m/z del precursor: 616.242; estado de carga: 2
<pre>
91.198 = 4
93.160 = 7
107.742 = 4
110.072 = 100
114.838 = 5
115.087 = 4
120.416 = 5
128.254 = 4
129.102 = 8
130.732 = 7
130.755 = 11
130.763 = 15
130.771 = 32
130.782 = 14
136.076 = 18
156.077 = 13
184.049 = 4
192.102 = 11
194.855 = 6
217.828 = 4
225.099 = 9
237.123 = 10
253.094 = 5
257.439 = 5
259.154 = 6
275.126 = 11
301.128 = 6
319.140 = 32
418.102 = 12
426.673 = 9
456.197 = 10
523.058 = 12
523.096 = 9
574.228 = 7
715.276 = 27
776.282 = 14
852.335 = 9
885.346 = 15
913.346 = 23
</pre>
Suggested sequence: YTDHGSDHHY
How sure: 99%
Modified residues: none
Chemical formula: C53H66N16O19
Theoretical neutral mass: 1230.4690 Da
Explained intensity: 60%
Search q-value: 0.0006
Protein: RNA-binding protein 7 (RBM7, Q9Y580)
Location: 219-228
Protein's organism: Homo sapiens
Interpreted peaks:
110.07  immonium H
136.08  immonium Y
225.10  internal DH-CO
237.12  a2
253.09  internal DH
275.13  internal HH
301.13  y2-H2O
319.14  y2
426.67  y7++
456.20  y3
574.23  b5
715.28  y6
776.28  b7
852.34  y7
885.35  a8
913.35  b8

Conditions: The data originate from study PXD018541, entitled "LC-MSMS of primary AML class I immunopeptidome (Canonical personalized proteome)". organism=Homo sapiens. Recorded for this sample: material: leukemic blasts; clinical group: acute myeloid leukemia; extract: MHC class I peptides. Which protease was used? None; the peptides were measured undigested. Instrument = Q Exactive HF.